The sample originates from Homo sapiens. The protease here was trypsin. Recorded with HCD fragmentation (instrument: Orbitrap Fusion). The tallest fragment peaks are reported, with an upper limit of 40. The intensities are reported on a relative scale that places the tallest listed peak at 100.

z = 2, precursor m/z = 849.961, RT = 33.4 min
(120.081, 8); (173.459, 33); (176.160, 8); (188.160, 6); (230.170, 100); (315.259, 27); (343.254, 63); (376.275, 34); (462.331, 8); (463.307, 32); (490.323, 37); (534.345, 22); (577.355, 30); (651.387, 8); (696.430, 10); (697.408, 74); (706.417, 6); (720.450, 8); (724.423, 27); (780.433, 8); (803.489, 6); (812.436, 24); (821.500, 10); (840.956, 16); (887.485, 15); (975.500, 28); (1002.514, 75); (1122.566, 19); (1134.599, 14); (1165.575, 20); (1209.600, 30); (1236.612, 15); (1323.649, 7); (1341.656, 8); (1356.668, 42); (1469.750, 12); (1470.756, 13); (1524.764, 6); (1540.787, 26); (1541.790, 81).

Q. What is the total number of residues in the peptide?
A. 10 residues long.

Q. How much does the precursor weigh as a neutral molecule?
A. Using (m/z − 1.00728) × 2, the mass is 1697.907 Da.

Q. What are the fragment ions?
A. 376.275 y1 +K(+229.16); 463.307 y2 +S; 534.345 y3 +A; 697.408 y4 +Y; 812.436 y5 +D; 975.500 y6 +Y; 1122.566 y7 +F; 1209.600 y8 +S; 1356.668 y9 +F; 343.254 b1 +(+229.16)-L; 490.323 b2 +F; 577.355 b3 +S; 724.423 b4 +F; 887.485 b5 +Y; 1002.514 b6 +D; 1165.575 b7 +Y; 1236.612 b8 +A; 1323.649 b9 +S; 706.417 b4-H2O; 315.259 a1; 462.331 a2; 696.430 a4; 840.956 p-H2O 2+; 120.081 F immonium; 230.170 cleaved tag

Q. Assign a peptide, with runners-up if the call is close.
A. (+229.16)-LFSFYDYASK(+229.16) (99%)

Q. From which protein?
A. BRISC complex subunit Abraxas 2 (ABRAXAS2, Q15018), residues 65 to 74.

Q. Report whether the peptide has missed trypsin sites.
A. None present.